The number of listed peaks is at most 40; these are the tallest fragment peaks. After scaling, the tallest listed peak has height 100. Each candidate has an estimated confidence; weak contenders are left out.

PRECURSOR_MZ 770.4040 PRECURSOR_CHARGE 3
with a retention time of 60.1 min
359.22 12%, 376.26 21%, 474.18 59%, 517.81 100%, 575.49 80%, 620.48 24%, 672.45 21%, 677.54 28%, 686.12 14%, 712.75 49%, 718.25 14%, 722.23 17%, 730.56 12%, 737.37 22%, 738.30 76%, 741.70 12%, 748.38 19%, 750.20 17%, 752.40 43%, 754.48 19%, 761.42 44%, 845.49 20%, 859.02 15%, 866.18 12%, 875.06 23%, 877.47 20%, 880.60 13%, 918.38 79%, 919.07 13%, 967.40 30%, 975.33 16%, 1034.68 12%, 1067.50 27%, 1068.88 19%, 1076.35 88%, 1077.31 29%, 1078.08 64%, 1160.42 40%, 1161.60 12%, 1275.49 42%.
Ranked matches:
1. (+229.16)-EDSPQVC(+57.02)DDK(+229.16)GPFK(+229.16) - 0.99
Modified residues: a TMT 6/10/11-plex tag on the N-terminus, carbamidomethylation on C7, a TMT 6/10/11-plex tag on K10 and a TMT 6/10/11-plex tag on K14
Theoretical neutral mass: 2308.1978 Da
Mass error: -3.3 ppm
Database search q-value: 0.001
Protein's organism: Homo sapiens
Observed mass: 2308.190 Da
What each peak is: 359.22 is b1 | 376.26 is y1 | 474.18 is b2 | 517.81 is y5 2+ | 575.49 is y6 2+ | 620.48 is y3 | 677.54 is y4 | 712.75 is y8 2+ | 845.49 is b11 2+ | 866.18 is y11-H2O 2+ | 875.06 is y11 2+ | 918.38 is y12 2+ | 1034.68 is y5 | 1160.42 is b8 | 1161.60 is b8 isotope | 1275.49 is b9

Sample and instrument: Species: Homo sapiens. The sample: fraction: 17. Enzymatic digestion was performed using trypsin. Instrument: Orbitrap Fusion Lumos; fragmentation: CID. Fragment masses are of low resolution, good to about 0.5 m/z.